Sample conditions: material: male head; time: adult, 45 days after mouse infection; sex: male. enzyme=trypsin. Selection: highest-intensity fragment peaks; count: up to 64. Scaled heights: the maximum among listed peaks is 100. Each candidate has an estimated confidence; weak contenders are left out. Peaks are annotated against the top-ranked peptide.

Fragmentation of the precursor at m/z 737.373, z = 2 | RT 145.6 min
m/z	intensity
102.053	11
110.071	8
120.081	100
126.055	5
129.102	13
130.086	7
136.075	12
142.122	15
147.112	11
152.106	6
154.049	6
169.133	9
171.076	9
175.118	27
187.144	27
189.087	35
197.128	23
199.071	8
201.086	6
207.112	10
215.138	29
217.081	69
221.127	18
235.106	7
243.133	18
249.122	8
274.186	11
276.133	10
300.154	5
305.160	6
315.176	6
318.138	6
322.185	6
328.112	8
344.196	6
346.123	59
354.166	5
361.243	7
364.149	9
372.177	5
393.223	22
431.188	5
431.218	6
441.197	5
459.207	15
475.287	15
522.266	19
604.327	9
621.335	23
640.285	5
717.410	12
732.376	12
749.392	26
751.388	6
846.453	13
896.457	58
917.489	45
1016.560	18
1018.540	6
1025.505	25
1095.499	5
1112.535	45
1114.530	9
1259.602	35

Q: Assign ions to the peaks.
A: y1 +R (175.118), y2 +F (322.185), y3 +A (393.223), y4 +E (522.266), y5 +V (621.335), y6 +Q (749.392), y7 +F (896.457), y8 +E (1025.505), y9 +S (1112.535), y10 +F (1259.602), b2 +LT (215.138), y2-NH3 (305.160), y9-NH3 (1095.499), b2-H2O (197.128), b3-H2O (344.196), a2 (187.144), SE-CO internal (189.087), SE-H2O internal (199.071), EA internal (201.086), FS-CO internal (207.112), SE internal (217.081), TF-CO internal (221.127), FS internal (235.106), TF internal (249.122), FQ internal (276.133), VEA internal (300.154), FSE internal (364.149), imm E (102.053), imm F (120.081)

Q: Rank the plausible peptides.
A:
1. LTFSEFQVEAFR	99%

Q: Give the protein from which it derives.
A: Putative lysosome-associated membrane glycoprotein (A0A3Q0KHN9), residues 175 to 186.